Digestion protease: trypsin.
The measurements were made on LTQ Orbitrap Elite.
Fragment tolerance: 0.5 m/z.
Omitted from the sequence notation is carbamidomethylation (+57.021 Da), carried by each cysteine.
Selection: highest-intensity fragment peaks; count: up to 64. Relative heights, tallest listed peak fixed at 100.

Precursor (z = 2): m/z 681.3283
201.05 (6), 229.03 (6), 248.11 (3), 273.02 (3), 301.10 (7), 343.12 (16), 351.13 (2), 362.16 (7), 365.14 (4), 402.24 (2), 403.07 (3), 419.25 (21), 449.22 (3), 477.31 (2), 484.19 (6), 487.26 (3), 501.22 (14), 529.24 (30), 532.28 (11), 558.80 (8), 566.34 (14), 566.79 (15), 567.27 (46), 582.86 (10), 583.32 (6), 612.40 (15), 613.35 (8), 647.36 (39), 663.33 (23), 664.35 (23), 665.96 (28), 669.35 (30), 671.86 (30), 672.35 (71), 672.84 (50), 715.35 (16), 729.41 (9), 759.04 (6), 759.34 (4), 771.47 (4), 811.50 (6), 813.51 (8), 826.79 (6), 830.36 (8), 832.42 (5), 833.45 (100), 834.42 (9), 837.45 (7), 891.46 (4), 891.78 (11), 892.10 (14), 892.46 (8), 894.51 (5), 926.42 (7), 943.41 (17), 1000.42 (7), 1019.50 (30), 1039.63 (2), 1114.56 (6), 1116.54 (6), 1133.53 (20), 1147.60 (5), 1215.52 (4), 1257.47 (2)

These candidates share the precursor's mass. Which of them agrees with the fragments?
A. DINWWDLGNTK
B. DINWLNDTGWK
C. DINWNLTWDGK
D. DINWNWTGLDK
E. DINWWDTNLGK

A
Series b and y, matched ions: 18 for A, 8 for B, 8 for C, 8 for D and 12 for E.

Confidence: confident
Matched peaks: a2 201.05; b2 229.03; y2 248.11; b3 343.12; y3 362.16; y4-NH3 402.24; y4 419.25; a4 501.22; b4 529.24; y5 532.28; y9++ 567.27; y6 647.36; p-H2O++ 672.35; b5 715.35; b6 830.36; y7 833.45; y7 M+1 834.42; b7-NH3 926.42; b7 943.41; b8 1000.42; y8 1019.50; b9 1114.56; y9-NH3 1116.54; y9 1133.53; b10 1215.52